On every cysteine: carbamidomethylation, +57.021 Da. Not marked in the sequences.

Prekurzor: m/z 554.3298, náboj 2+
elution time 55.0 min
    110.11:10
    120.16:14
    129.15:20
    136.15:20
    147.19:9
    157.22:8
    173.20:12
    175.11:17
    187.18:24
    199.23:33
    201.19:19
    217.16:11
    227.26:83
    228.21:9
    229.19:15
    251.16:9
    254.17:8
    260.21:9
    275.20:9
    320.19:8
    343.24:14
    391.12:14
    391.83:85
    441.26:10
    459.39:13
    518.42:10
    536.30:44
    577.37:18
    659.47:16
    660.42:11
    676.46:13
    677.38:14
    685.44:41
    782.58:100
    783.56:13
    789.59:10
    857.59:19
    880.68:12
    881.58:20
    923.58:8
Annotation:
y1 +R	175.11
y4 +VQG	459.39
y6 +PE	685.44
y7 +P	782.58
y7^2+	391.83
y8 +V	881.58
b2 +IL	227.26
y1-18	157.22
a2	199.23
y3-17 or y6^2+	343.24
y4-18 or y8^2+	441.26
y7 isotope	783.56
Putative peptide: ILVPPEVQGR
Reliability: 0.99
Precursor mass error: +0.2 ppm | Intensity explained: 52% | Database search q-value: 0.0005 | Source protein: V-type ATP synthase alpha chain (atpA, Q9RWG8) | Position in protein: 150-159 | Taxon: Deinococcus radiodurans | Observed mass: 1106.645 Da | Residues whose order the peaks leave open: P5-E6, V7-G9

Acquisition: Digested with trypsin. The method of fragmentation was HCD. MS2 resolution: low (0.5 m/z tolerance).